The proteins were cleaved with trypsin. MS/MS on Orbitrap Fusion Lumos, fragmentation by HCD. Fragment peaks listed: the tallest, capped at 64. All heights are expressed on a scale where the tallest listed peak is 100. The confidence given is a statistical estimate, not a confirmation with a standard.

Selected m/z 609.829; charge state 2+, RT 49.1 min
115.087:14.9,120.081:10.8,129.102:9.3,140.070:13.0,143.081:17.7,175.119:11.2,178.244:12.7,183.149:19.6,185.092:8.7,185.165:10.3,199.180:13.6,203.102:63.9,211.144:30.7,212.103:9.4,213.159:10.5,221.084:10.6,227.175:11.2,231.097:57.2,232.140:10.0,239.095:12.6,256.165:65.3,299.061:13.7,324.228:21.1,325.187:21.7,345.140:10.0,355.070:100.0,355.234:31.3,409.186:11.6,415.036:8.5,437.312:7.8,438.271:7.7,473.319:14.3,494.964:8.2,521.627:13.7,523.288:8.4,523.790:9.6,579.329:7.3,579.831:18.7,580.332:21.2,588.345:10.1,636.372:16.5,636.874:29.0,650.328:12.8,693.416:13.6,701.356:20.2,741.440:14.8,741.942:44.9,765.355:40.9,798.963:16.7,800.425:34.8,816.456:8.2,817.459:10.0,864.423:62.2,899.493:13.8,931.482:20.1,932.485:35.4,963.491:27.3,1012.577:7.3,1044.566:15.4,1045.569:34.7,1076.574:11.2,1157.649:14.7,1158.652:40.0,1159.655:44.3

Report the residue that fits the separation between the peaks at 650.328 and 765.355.
The gap equals 115.027 and corresponds to aspartate (D), which has a residue mass of 115.027.

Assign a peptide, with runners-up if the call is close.
[Carbamyl]-VLVVDQLSM[Oxidation]R - strong

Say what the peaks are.
115.087: a1 | 143.081: b1 | 175.119: y1 | 256.165: b2 | 355.234: b3 | 409.186: y3 | 650.328: y5 | 701.356: y6-CH4SO | 765.355: y6 | 800.425: y7-CH4SO | 864.423: y7 | 899.493: y8-CH4SO | 963.491: y8 | 1012.577: y9-CH4SO | 1076.574: y9

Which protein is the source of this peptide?
Syntaxin-binding protein 1 (STXBP1, P61764), residues 30 to 39.

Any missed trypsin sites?
No missed sites.

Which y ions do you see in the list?
y1, y3, y5, y6, y7, y8 and y9.

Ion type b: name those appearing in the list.
b1, b2 and b3.